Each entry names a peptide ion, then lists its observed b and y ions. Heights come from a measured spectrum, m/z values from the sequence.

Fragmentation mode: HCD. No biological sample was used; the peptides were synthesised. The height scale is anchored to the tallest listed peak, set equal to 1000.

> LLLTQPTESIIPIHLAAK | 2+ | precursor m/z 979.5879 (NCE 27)
147.113:16 y1
218.150:32 y2
227.175:441 b2
289.187:90 y3
340.259:224 b3
402.271:70 y4
441.307:169 b4
531.837:2 y10 2+
539.330:121 y5
569.366:209 b5
596.358:4 y11 2+
646.882:7 y12 2+
652.414:12 y6
666.419:12 b6
695.409:220 y13 2+
749.467:604 y7
759.438:45 y14 2+
767.466:7 b7
809.962:58 y15 2+
862.551:166 y8
866.504:67 y16 2+
896.509:21 b8
906.535:4 b17 2+
923.046:15 y17 2+
975.635:66 y9
983.541:23 b9
1062.667:134 y10
1096.625:18 b10
1191.710:55 y11
1209.709:25 b11
1292.757:60 y12
1389.810:1000 y13
1419.846:2 b13
1517.869:37 y14
1556.905:7 b14
1618.916:46 y15
1669.989:10 b15
1732.000:7 y16
1741.026:3 b16

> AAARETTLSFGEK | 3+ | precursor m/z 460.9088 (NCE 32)
143.081:176 b2
147.113:263 y1
240.626:11 y4 2+
250.135:12 b5 2+
276.155:90 y2
333.177:578 y3
370.220:39 b4
480.245:428 y4
499.262:57 b5
567.277:1000 y5
584.304:22 y10 2+
600.310:158 b6
619.822:627 y11 2+
655.341:532 y12 2+
680.361:315 y6
701.358:439 b7
781.409:81 y7
814.442:61 b8
882.457:13 y8
901.474:16 b9
1011.499:22 y9

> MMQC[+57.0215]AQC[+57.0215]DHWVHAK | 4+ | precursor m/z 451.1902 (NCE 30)
147.113:730 y1
218.150:645 y2
263.088:293 b2
355.209:562 y3
389.211:391 y6 2+
391.147:427 b3
446.725:175 y7 2+
454.277:358 y4
526.740:1000 y8 2+
551.177:397 b4
590.769:199 y9 2+
626.288:564 y10 2+
640.357:463 y5
706.303:402 y11 2+
777.415:177 y6
892.442:122 y7
1052.473:70 y8